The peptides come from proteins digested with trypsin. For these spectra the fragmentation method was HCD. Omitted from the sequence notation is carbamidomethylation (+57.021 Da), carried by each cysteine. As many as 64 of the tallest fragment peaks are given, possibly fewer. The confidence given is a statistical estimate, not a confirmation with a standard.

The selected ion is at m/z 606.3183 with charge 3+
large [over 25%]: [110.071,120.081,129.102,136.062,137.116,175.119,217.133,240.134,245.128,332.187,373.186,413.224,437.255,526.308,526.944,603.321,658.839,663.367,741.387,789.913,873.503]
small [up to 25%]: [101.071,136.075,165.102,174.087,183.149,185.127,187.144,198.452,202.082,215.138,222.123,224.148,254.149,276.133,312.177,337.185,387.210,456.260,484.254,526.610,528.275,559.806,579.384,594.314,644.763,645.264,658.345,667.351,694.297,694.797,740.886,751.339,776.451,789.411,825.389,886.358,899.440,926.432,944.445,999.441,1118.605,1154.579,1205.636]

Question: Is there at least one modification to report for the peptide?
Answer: Yes, as follows: cyclisation to pyroglutamate on the N-terminus.

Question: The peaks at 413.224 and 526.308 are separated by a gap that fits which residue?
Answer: With a residue mass of 113.084, leucine or isoleucine (L/I) matches the gap of 113.084.

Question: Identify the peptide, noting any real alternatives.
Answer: (pyro)-QKPFQSGSTPLHLTHR
Confidence: high, 99%

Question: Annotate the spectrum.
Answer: [(101.071, "immonium Q"), (110.071, "immonium H"), (120.081, "immonium F"), (175.119, "y1"), (187.144, "int(LT-CO)"), (215.138, "int(LT)"), (217.133, "int(PF-CO)"), (222.123, "b2-H2O"), (240.134, "b2"), (245.128, "int(PF)"), (276.133, "int(FQ)"), (312.177, "y2"), (332.187, "y5^2+"), (337.185, "b3"), (373.186, "int(PFQ)"), (413.224, "y3"), (437.255, "y7^2+"), (456.260, "a4"), (484.254, "b4"), (526.308, "y4"), (526.610, "y14^3+"), (526.944, "y14^3+ iso1"), (559.806, "y10^2+"), (603.321, "y11^2+"), (658.345, "y12-H2O^2+"), (658.839, "y12-NH3^2+"), (663.367, "y5"), (667.351, "y12^2+"), (740.886, "y13^2+"), (741.387, "y13^2+ iso1"), (776.451, "y6"), (789.411, "y14^2+"), (825.389, "b8-H2O"), (873.503, "y7"), (926.432, "b9-H2O"), (944.445, "b9"), (1118.605, "y10"), (1154.579, "b11"), (1205.636, "y11")]